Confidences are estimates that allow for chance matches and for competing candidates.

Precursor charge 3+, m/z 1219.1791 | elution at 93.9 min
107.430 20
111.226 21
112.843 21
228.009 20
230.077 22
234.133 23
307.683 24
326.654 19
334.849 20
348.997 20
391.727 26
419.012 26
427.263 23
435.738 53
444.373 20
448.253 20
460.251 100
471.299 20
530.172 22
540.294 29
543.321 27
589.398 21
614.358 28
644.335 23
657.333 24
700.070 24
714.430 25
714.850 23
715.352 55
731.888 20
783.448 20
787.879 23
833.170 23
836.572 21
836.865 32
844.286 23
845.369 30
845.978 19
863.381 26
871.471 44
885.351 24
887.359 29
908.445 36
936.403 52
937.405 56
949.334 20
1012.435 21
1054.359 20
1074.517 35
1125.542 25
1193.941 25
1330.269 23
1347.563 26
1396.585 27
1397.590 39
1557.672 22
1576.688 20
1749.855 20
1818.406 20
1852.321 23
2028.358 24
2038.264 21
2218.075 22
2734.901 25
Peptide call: [TMTpro]-THAVS[Phospho]VSETDDY[Phospho]AEIIDEEDTYTM[Oxidation]PSTR, probability 70%; or [TMTpro]-THAVS[Phospho]VSETDDYAEIIDEEDTY[Phospho]TM[Oxidation]PSTR, probability 10%
The site of the modification is ambiguous.
Observed mass: 3654.515 Da
Peak annotations for the leading candidate:
| m/z | ion |
|---|---|
| 307.683 | b3^2+ |
| 391.727 | b5-H3PO4^2+ |
| 460.251 | y4 |
| 543.321 | b2 |
| 614.358 | b3 |
| 644.335 | y6-CH4SO |
| 657.333 | b10-H3PO4^2+ |
| 714.850 | b11-H3PO4^2+ |
| 885.351 | b12^2+ |
| 908.445 | y8-CH4SO |
| 936.403 | b14-H3PO4^2+ |
| 1396.585 | y12-CH4SO |
| 1397.590 | y12-CH4SO M+1 |

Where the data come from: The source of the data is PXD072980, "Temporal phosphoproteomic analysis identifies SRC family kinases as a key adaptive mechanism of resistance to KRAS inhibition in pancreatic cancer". Derived from Homo sapiens. Experimental condition: strain: SU.86.86; material: pancreatic cancer cells. Digestion protease: trypsin. Measured on Orbitrap Exploris 480 (HCD).